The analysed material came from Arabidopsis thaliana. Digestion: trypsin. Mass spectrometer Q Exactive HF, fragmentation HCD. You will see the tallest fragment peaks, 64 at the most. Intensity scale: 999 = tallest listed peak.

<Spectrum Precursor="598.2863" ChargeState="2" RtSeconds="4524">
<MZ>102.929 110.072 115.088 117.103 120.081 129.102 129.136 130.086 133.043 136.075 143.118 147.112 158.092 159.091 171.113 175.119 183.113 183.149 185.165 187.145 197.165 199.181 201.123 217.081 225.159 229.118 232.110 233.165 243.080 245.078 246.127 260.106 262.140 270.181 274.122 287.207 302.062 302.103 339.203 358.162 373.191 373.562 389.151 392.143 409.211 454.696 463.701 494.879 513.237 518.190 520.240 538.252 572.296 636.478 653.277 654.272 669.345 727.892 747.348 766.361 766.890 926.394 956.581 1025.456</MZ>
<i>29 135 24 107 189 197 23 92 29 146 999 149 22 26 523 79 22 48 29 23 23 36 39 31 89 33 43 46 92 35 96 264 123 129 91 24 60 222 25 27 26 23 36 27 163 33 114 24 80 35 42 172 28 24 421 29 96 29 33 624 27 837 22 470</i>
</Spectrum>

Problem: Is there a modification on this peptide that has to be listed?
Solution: Yes. To report: carbamidomethylation on C4.

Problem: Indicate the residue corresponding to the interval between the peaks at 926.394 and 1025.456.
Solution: Observed difference: 99.062. Matching residue: valine (V). Residue mass: 99.068.

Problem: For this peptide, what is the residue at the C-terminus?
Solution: K, lysine.

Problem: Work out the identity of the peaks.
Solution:
120.08	immonium F
129.10	y1-H2O
130.09	y1-NH3
133.04	immonium C(cam)
143.12	a2
147.11	y1
171.11	b2
201.12	int ID-CO
217.08	int DE-CO
229.12	int ID
232.11	int VC(+57.02)-CO
245.08	int DE
246.13	int C(+57.02)I-CO
260.11	int VC(+57.02)
262.14	y2
270.18	b3
274.12	int C(+57.02)I
358.16	int IDE
373.19	int IVC(+57.02)
389.15	int C(+57.02)ID
392.14	int DEF
409.21	y3
454.70	y7-H2O^2
463.70	y7^2
513.24	y8^2
518.19	int C(+57.02)IDE
520.24	y4-H2O
538.25	y4
653.28	y5
766.36	y6
926.39	y7
1025.46	y8

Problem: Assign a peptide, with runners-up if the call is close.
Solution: GIVC(+57.02)IDEFDK [0.99]

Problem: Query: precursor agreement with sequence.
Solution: Error in ppm: -0.9 (calculated m/z 598.2868).

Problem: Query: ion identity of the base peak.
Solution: The identity of the m/z 143.118 peak is a2: the first 2 residues (GI), charge 1+, minus CO.

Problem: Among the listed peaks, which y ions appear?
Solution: y1, y2, y3, y4, y5, y6, y7 and y8.